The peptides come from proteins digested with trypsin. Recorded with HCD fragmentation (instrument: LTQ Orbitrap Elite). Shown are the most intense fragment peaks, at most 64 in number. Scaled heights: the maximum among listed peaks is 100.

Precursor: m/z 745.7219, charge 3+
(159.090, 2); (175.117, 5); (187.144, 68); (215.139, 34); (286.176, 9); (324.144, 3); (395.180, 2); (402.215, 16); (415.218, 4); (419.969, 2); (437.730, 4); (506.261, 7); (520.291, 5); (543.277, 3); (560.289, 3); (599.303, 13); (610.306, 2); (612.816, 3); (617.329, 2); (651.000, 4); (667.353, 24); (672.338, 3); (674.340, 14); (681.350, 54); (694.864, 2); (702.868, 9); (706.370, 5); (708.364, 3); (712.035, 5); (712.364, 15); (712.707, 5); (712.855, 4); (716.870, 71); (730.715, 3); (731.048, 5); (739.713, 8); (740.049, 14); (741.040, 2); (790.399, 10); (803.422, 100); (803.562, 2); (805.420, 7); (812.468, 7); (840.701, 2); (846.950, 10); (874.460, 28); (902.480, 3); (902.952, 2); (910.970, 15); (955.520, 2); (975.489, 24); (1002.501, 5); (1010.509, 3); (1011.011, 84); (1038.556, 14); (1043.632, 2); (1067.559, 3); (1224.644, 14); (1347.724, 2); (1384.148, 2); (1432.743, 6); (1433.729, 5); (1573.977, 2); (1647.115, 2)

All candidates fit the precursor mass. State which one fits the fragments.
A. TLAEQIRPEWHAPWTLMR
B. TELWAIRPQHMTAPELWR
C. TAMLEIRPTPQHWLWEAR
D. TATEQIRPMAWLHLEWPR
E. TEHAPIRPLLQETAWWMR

Answer: A, TLAEQIRPEWHAPWTLMR.

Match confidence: very high
Fragment annotation: 159.090 imm W, 175.117 y_1, 187.144 a_2, 215.139 b_2, 286.176 b_3, 324.144 int(WH), 395.180 int(WHA), 402.215 y_6 2+, 415.218 b_4, 437.730 y_7 2+, 506.261 y_8 2+, 520.291 y_4, 543.277 b_5, 599.303 y_9 2+, 612.816 b_10 2+, 674.340 y_16 3+, 681.350 b_11 2+, 706.370 y_5, 712.035 y_17 3+, 716.870 b_12 2+, 739.713 parent-H2O 3+, 740.049 parent-NH3 3+, 790.399 y_12 2+, 803.422 y_6, 812.468 b_7, 846.950 y_13 2+, 874.460 y_7, 910.970 y_14 2+, 975.489 y_15 2+, 1002.501 y_16-NH3 2+, 1011.011 y_16 2+, 1038.556 b_9, 1067.559 y_17 2+, 1224.644 b_10, 1432.743 b_12